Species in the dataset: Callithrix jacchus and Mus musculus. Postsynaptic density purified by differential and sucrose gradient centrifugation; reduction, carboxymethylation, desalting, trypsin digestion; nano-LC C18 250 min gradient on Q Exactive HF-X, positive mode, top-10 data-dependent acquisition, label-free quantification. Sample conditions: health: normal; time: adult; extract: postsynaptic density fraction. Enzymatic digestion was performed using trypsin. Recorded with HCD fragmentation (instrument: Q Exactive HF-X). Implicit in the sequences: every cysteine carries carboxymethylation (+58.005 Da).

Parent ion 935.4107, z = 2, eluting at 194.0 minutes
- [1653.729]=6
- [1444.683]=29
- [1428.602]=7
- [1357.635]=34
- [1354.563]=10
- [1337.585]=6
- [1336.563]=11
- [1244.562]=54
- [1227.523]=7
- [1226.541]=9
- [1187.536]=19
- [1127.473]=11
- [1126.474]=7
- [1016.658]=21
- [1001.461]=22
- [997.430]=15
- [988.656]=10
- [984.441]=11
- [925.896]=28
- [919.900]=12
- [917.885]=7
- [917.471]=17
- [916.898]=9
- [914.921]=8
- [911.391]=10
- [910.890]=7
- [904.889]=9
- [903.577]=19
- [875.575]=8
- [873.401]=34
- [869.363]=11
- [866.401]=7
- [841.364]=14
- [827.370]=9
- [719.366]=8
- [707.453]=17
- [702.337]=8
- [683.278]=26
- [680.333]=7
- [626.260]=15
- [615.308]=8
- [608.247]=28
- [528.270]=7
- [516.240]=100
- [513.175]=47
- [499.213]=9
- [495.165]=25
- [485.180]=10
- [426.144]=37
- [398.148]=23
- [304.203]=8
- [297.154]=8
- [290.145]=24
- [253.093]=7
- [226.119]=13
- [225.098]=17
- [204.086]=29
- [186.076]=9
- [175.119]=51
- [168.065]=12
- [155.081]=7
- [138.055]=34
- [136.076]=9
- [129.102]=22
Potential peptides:
#1 [+42.0106]-MDHSLGWQGNSVPEDR (99%)
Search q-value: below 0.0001; Measured neutral mass: 1868.807 Da; Residues the ladder does not order: M1-H3, G9-N10, P13-E14
Peak assignments: y1 175.119; internal-HS 225.098; internal-DH 253.093; y2 290.145; a3 398.148; b3 426.144; a4 485.180; b4-H2O 495.165; b8++ 499.213; b4 513.175; y4 516.240; b5-H2O 608.247; y5 615.308; b5 626.260; b6 683.278; y6 702.337; a7 841.364; b7 869.363; y8 873.401; y9-NH3 984.441; b8 997.430; y9 1001.461; y10 1187.536; y11-H2O 1226.541; y11-NH3 1227.523; y11 1244.562; b12-H2O 1336.563; b12 1354.563; y12 1357.635; y13 1444.683